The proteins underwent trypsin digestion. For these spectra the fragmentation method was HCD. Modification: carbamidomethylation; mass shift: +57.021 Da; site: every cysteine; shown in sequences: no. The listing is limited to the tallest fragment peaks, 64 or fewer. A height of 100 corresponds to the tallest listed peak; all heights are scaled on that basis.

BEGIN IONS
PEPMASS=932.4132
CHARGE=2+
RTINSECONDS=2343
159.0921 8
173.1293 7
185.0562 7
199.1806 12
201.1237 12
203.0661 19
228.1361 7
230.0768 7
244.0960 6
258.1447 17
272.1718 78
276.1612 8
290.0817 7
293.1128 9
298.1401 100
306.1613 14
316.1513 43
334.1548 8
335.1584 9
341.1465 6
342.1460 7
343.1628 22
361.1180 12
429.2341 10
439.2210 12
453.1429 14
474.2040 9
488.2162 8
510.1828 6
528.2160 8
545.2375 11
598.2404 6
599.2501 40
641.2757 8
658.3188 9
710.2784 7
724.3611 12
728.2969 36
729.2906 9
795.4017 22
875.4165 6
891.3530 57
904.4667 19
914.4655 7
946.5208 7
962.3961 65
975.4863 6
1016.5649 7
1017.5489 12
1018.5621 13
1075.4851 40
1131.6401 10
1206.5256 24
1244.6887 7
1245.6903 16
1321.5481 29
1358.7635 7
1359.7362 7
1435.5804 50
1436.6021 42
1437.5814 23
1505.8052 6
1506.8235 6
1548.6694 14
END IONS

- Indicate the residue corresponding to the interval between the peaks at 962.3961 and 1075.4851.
  For a gap of 113.0890, the match is leucine or isoleucine (L/I), with residue mass 113.0841.

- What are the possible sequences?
  DSLLNDMLAYECYEK
Confidence in the match: 0.99

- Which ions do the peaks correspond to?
  439.2210 = y3, 599.2501 = y4, 728.2969 = y5, 891.3530 = y6, 962.3961 = y7, 1075.4851 = y8, 1206.5256 = y9, 1321.5481 = y10, 1435.5804 = y11, 1548.6694 = y12, 203.0661 = b2, 316.1513 = b3, 429.2341 = b4, 258.1447 = y2-H2O, 710.2784 = y5-H2O, 185.0562 = b2-H2O, 298.1401 = b3-H2O, 641.2757 = b6-NH3, 173.1293 = internal SL-CO, 201.1237 = internal SL, 228.1361 = internal LN, 230.0768 = internal ND, 290.0817 = internal EC, 293.1128 = internal YE, 343.1628 = internal LND, 361.1180 = internal NDM, 453.1429 = internal YEC, 474.2040 = internal LNDM

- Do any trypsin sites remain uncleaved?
  No, none.